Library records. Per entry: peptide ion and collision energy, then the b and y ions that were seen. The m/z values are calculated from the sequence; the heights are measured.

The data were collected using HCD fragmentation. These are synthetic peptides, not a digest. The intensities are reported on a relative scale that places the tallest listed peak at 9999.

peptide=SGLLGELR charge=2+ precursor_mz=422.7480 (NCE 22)
145.061 ... 400 "b2"
175.119 ... 200 "y1"
258.145 ... 6201 "b3"
288.203 ... 800 "y2"
294.179 ... 400 "y5²⁺"
350.721 ... 1100 "y6²⁺"
371.229 ... 1000 "b4"
417.246 ... 500 "y3"
474.267 ... 9999 "y4"
587.351 ... 7597 "y5"
700.435 ... 600 "y6"
757.457 ... 300 "y7"

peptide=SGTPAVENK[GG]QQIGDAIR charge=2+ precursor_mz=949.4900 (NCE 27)
175.119 ... 800 "y1"
246.108 ... 400 "b3"
288.203 ... 200 "y2"
359.240 ... 1000 "y3"
414.198 ... 900 "b5"
474.267 ... 300 "y4"
513.267 ... 800 "b6"
531.289 ... 2800 "y5"
642.309 ... 400 "b7"
644.373 ... 1200 "y6"
684.349 ... 200 "b12²⁺"
693.360 ... 200 "y11²⁺"
742.894 ... 700 "y12²⁺"
756.352 ... 100 "b8"
772.431 ... 1400 "y7"
778.413 ... 200 "y13²⁺"
826.939 ... 9999 "y14²⁺"
877.463 ... 1100 "y15²⁺"
900.490 ... 1600 "y8"
998.490 ... 400 "b9"
1126.549 ... 300 "b10"
1142.628 ... 1000 "y9"
1254.607 ... 300 "b11"
1256.671 ... 2400 "y10"
1367.691 ... 900 "b12"
1385.713 ... 3300 "y11"
1484.782 ... 800 "y12"
1555.819 ... 300 "y13"
1652.871 ... 500 "y14"
1723.861 ... 100 "b16"

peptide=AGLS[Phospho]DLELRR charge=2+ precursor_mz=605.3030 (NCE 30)
175.119 ... 4799 "y1"
242.150 ... 400 "b3"
331.220 ... 700 "y2"
343.719 ... 9999 "y5²⁺"
401.233 ... 4699 "y6²⁺"
444.304 ... 2800 "y3"
484.732 ... 1300 "y7²⁺"
524.175 ... 700 "b5"
573.347 ... 1200 "y4"
686.431 ... 2400 "y5"
801.458 ... 900 "y6"
1035.487 ... 700 "b9"

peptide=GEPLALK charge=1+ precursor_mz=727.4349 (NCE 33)
147.113 ... 1400 "y1"
187.071 ... 600 "b2"
260.197 ... 2400 "y2"
284.124 ... 2900 "b3"
331.234 ... 4199 "y3"
397.208 ... 1800 "b4"
444.318 ... 600 "y4"
468.245 ... 6401 "b5"
541.371 ... 9999 "y5"
581.329 ... 1999 "b6"
670.413 ... 100 "y6"

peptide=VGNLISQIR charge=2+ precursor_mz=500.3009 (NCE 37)
157.097 ... 1600 "b2"
175.119 ... 1999 "y1"
271.140 ... 5297 "b3"
288.203 ... 700 "y2"
384.224 ... 800 "b4"
416.262 ... 700 "y3"
503.294 ... 9999 "y4"
616.378 ... 9901 "y5"
729.462 ... 2600 "y6"
843.505 ... 1400 "y7"
900.526 ... 3999 "y8"

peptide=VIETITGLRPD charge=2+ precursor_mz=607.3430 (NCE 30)
213.160 ... 5800 "b2"
231.098 ... 2500 "y2"
329.680 ... 200 "y6²⁺"
342.202 ... 1300 "b3"
386.222 ... 100 "y7²⁺"
387.199 ... 1300 "y3"
443.250 ... 1500 "b4"
500.283 ... 700 "y4"
556.334 ... 200 "b5"
557.304 ... 4199 "y5"
657.382 ... 200 "b6"
658.352 ... 9999 "y6"
771.436 ... 3501 "y7"
872.484 ... 4699 "y8"
1001.526 ... 8300 "y9"
1114.610 ... 400 "y10"

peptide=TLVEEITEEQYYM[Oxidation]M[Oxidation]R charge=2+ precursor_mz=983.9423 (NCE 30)
175.119 ... 1000 "y1"
215.139 ... 9999 "b2"
314.207 ... 3200 "b3"
322.154 ... 1100 "y2"
443.250 ... 2800 "b4"
469.190 ... 2500 "y3"
572.293 ... 4499 "b5"
632.253 ... 3200 "y4"
685.377 ... 1400 "b6"
786.424 ... 600 "b7"
795.316 ... 3501 "y5"
915.467 ... 400 "b8"
923.375 ... 3000 "y6"
1044.510 ... 500 "b9"
1052.418 ... 3798 "y7"
1172.568 ... 200 "b10"
1181.460 ... 3300 "y8"
1282.508 ... 6801 "y9"
1335.631 ... 200 "b11"
1395.592 ... 2199 "y10"
1524.635 ... 1300 "y11"
1653.677 ... 1300 "y12"
1752.745 ... 300 "y13"

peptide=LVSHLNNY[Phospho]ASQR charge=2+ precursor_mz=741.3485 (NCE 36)
175.119 ... 4499 "y1"
213.160 ... 800 "b2"
303.178 ... 1600 "y2"
390.210 ... 900 "y3"
437.251 ... 1000 "b4"
461.247 ... 1500 "y4"
591.756 ... 4099 "y9²⁺"
635.272 ... 3200 "y10²⁺"
684.806 ... 600 "y11²⁺"
704.276 ... 900 "y5"
818.319 ... 2099 "y6"
932.362 ... 9999 "y7"
1045.446 ... 9701 "y8"
1182.505 ... 700 "y9"
1269.537 ... 1800 "y10"

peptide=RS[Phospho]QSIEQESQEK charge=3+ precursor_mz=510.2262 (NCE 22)
147.113 ... 700 "y1"
270.102 ... 800 "b4²⁺"
276.155 ... 1000 "y2"
310.648 ... 300 "y5²⁺"
324.107 ... 100 "b2"
326.644 ... 1600 "b5²⁺"
374.677 ... 2500 "y6²⁺"
391.166 ... 2400 "b6²⁺"
404.214 ... 600 "y3"
439.199 ... 2600 "y7²⁺"
452.165 ... 300 "b3"
455.195 ... 700 "b7²⁺"
491.246 ... 6201 "y4"
495.741 ... 500 "y8²⁺"
519.716 ... 1300 "b8²⁺"
539.197 ... 7402 "b4"
563.232 ... 200 "b9²⁺"
620.289 ... 7597 "y5"
652.281 ... 6000 "b5"
691.783 ... 300 "b11²⁺"
748.347 ... 9999 "y6"
781.324 ... 4299 "b6"
877.390 ... 9101 "y7"
909.383 ... 900 "b7"
990.474 ... 200 "y8"

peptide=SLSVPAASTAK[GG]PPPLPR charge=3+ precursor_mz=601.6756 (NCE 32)
175.119 ... 200 "y1"
201.123 ... 1899 "b2"
272.172 ... 400 "y2"
288.155 ... 1100 "b3"
290.184 ... 400 "y5²⁺"
338.711 ... 700 "y6²⁺"
459.780 ... 200 "y7²⁺"
482.309 ... 500 "y4"
579.361 ... 1100 "y5"
589.338 ... 100 "y10²⁺"
624.857 ... 100 "y11²⁺"
660.375 ... 100 "y12²⁺"
676.414 ... 9999 "y6"
708.902 ... 2199 "y13²⁺"
709.886 ... 300 "b14²⁺"
713.383 ... 200 "b8"
758.436 ... 100 "y14²⁺"
918.552 ... 1100 "y7"
989.589 ... 900 "y8"
1090.637 ... 600 "y9"
1177.669 ... 900 "y10"
1248.706 ... 500 "y11"
1319.743 ... 200 "y12"
1416.796 ... 200 "y13"

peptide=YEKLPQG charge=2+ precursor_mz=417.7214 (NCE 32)
204.098 ... 800 "y2"
293.113 ... 2199 "b2"
301.151 ... 9999 "y3"
316.176 ... 200 "b5²⁺"
380.205 ... 100 "b6²⁺"
414.235 ... 1000 "y4"
421.208 ... 800 "b3"
534.292 ... 3899 "b4"
542.330 ... 1800 "y5"
631.345 ... 500 "b5"
671.372 ... 1100 "y6"

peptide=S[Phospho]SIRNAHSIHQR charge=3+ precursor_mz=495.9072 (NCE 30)
175.119 ... 1300 "y1"
220.622 ... 1700 "y3²⁺"
277.164 ... 500 "y4²⁺"
303.178 ... 1400 "y2"
320.680 ... 2600 "y5²⁺"
389.209 ... 1500 "y6²⁺"
424.728 ... 200 "y7²⁺"
440.236 ... 7001 "y3"
553.320 ... 4299 "y4"
559.800 ... 500 "y9²⁺"
640.353 ... 9999 "y5"
777.411 ... 300 "y6"

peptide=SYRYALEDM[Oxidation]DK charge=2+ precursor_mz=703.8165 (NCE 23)
147.113 ... 5000 "y1"
251.103 ... 400 "b2"
262.140 ... 2900 "y2"
407.204 ... 2099 "b3"
409.175 ... 9398 "y3"
524.202 ... 5000 "y4"
570.267 ... 600 "b4"
578.769 ... 600 "y9²⁺"
630.764 ... 500 "b10²⁺"
641.304 ... 2400 "b5"
653.245 ... 1800 "y5"
754.388 ... 3300 "b6"
766.329 ... 2199 "y6"
837.366 ... 600 "y7"
883.431 ... 6899 "b7"
998.458 ... 9999 "b8"
1000.429 ... 2099 "y8"
1145.493 ... 1999 "b9"
1260.520 ... 5497 "b10"

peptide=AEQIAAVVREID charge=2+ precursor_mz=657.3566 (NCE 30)
134.045 ... 100 "y1"
201.087 ... 3999 "b2"
247.129 ... 700 "y2"
329.146 ... 7597 "b3"
442.230 ... 2099 "b4"
469.775 ... 200 "b9²⁺"
513.267 ... 1100 "b5"
532.273 ... 2800 "y4"
534.296 ... 200 "b10²⁺"
584.304 ... 900 "b6"
631.341 ... 2800 "y5"
683.372 ... 400 "b7"
730.409 ... 2900 "y6"
801.446 ... 5898 "y7"
872.484 ... 9999 "y8"
938.542 ... 300 "b9"
985.568 ... 3501 "y9"
1067.584 ... 1400 "b10"
1113.626 ... 1100 "y10"